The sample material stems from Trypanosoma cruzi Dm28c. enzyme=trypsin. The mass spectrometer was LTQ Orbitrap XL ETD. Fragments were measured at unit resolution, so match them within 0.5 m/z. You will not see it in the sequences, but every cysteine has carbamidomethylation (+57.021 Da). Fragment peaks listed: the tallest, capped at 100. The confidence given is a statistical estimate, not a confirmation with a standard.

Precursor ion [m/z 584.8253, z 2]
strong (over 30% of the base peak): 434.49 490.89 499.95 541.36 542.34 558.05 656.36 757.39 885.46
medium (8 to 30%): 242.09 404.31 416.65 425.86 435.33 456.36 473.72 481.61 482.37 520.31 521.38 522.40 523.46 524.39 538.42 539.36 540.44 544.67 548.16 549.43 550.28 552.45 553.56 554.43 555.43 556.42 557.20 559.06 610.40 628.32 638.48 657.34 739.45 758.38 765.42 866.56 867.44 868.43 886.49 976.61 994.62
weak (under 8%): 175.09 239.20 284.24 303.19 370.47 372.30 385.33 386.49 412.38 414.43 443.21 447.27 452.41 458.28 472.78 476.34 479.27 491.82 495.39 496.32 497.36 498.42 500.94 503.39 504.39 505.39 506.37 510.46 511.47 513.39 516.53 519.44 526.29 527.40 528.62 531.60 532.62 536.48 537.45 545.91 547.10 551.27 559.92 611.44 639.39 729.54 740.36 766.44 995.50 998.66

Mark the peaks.
541.36 is y4; 757.39 is y6; 499.95 is y8++; 490.89 is y8-H2O++; 656.36 is y5; 885.46 is y7; 542.34 is y4 isotope; 758.38 is y6 isotope; 886.49 is y7 isotope; 404.31 is y3; 994.62 is b9; 868.43 is y7-NH3; 765.42 is b7; 867.44 is y7-H2O; 610.40 is b6-H2O; 976.61 is b9-H2O; 628.32 is b6; 866.56 is b8; 657.34 is y5 isotope; 443.21 is y7++; 175.09 is y1; 303.19 is y2; 284.24 is b3; 412.38 is b4; 495.39 is b5-H2O; 513.39 is b5; 766.44 is b7 isotope; 995.50 is b9 isotope

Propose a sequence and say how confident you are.
GLLQTDHTKR (confidence 0.99)

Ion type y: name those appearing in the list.
y1, y2, y3, y4, y5, y6, y7 and y8.